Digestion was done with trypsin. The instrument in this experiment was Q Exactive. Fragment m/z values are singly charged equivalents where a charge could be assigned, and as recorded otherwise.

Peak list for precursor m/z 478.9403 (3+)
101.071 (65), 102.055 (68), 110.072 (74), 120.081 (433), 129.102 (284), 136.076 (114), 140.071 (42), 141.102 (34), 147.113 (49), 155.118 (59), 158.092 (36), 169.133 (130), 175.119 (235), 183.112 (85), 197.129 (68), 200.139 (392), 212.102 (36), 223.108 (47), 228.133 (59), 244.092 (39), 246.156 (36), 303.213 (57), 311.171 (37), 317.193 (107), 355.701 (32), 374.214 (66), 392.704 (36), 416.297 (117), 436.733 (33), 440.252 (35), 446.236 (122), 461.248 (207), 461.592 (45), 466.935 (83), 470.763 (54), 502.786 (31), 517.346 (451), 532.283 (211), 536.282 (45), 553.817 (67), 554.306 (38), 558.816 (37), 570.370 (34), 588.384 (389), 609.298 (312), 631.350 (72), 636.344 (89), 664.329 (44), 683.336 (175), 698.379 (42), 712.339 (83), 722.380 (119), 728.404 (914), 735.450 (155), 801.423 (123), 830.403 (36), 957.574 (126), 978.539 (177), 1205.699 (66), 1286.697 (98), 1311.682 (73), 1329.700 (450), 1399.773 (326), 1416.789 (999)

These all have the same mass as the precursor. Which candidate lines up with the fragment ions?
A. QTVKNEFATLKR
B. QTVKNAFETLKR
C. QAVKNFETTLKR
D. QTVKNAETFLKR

Chosen: A (QTVKNEFATLKR). b and y ions matched to peaks: 9 for A, 7 for B, 4 for C and 7 for D.

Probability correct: 0.99
Peak annotations: {"y4": 517.346, "immonium F": 120.081, "y3-NH3²⁺": 200.139, "y5": 588.384, "y1": 175.119, "y8": 978.539, "b6-NH3": 683.336, "y6": 735.450, "y3": 416.297, "immonium E": 102.055, "y9²⁺": 553.817, "y10": 1205.699, "a1": 101.071, "y2": 303.213, "b3-H2O": 311.171, "b7-NH3": 830.403, "y1-NH3": 158.092, "b2-H2O": 212.102, "b4-NH3": 440.252, "y5-H2O": 570.370}